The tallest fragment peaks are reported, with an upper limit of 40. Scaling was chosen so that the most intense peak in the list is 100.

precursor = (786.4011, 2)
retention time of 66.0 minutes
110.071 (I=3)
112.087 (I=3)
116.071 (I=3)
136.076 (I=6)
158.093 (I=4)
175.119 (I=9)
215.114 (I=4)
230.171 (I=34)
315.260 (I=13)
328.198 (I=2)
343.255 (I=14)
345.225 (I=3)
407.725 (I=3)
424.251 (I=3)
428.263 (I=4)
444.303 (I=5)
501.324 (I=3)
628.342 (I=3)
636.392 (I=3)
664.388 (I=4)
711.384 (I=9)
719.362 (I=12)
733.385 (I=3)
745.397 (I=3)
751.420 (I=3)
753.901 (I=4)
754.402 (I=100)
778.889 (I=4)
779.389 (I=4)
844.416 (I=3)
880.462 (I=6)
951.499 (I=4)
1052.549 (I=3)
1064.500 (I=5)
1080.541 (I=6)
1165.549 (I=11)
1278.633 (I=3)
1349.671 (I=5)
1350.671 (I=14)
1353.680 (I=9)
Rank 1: (+229.16)-ITGYSEAEM(+15.99)LGR
P(correct): 0.99
PTMs: a TMT 6/10/11-plex tag on the N-terminus and oxidation on M9
Elemental formula: C64[13C]4H111N16[15N]O23S
Monoisotopic mass: 1570.7864 Da
Mass error: +0.8 ppm
Share of listed intensity explained: 76%
Cleavages seen: 10 of 11
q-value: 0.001
Observed mass: 1570.788 Da
Fragment matches:
112.087  immonium R-NH3
136.076  immonium Y
158.093  y1-NH3+
175.119  y1+
215.114  y2-NH3+
230.171  tag ion
315.260  a1+
328.198  y3-NH3+
343.255  b1+
345.225  y3+
428.263  y4-CH4SO+
444.303  b2+
501.324  b3+
628.342  y6-CH4SO+
636.392  a4+
664.388  b4+
751.420  b5+
754.402  p-CH4SO++
844.416  y8-CH4SO+
880.462  b6+
951.499  b7+
1052.549  a8+
1064.500  y10-CH4SO+
1080.541  b8+
1165.549  y11-CH4SO+

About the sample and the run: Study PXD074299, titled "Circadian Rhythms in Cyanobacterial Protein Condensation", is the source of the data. The sample was taken from Synechococcus elongatus PCC 7942 = FACHB-805. Pellet and supernatant proteins chloroform-methanol extracted, trypsin digested, TMT labelled and fractionated; nano C18 Reprosil column, 180 min ACN gradient, Orbitrap Fusion Lumos DDA top20 HCD. Conditions of this sample: strain: PCC 7942; time: dawn; extract: soluble supernatant fraction. Digestion: trypsin. The spectra come from Orbitrap Fusion Lumos, and fragmentation was by HCD.